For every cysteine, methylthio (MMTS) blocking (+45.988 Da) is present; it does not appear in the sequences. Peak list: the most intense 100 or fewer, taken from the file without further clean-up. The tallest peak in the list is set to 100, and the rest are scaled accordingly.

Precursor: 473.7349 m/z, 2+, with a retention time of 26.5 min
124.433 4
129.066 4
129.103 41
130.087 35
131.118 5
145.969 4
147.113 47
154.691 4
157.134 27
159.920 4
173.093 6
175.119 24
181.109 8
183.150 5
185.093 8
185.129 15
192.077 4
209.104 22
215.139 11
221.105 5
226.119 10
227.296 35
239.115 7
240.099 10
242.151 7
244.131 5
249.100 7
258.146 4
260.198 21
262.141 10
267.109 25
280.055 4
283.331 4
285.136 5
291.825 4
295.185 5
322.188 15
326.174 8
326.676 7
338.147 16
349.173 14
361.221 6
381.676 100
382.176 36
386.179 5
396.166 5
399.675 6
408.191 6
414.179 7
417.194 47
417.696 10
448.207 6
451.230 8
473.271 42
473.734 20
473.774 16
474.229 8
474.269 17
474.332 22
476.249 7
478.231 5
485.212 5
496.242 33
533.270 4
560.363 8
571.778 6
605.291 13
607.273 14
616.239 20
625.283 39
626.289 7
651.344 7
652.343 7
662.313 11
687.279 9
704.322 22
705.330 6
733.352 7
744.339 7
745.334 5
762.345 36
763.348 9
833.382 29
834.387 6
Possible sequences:
1) IAHEFSDK	99%
Matched intensity: 61%
Bond coverage: 7 of 7
Precursor neutral mass: 945.455 Da
Residues whose order the peaks leave open: none
Matched peaks:
147.113  y1
262.141  y2
349.173  y3
496.242  y4
625.283  y5
762.345  y6
381.676  y6^2
833.382  y7
417.194  y7^2
185.129  b2
322.188  b3
451.230  b4
226.119  b4^2
129.103  y1-18
130.087  y1-17
244.131  y2-18
478.231  y4-18
607.273  y5-18
744.339  y6-18
408.191  y7-18^2
157.134  a2
473.734  parent^2
181.109  internal AH-28
209.104  internal AH
239.115  internal HE-28
249.100  internal HE-18
267.109  internal HE
338.147  internal AHE
396.166  internal HEF-18
414.179  internal HEF
485.212  internal AHEF
382.176  y6^2 isotope
417.696  y7^2 isotope
626.289  y5 isotope
763.348  y6 isotope
834.387  y7 isotope

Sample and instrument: The sample was obtained from Arabidopsis thaliana. The sample: strain: Col-0; material: seedlings, 7-day-old; extract: streptavidin pull-down of biotinylated proteins, on-bead trypsin digest. The protease here was trypsin. Mass spectrometer: Orbitrap Exploris 480. Fragmentation method: HCD.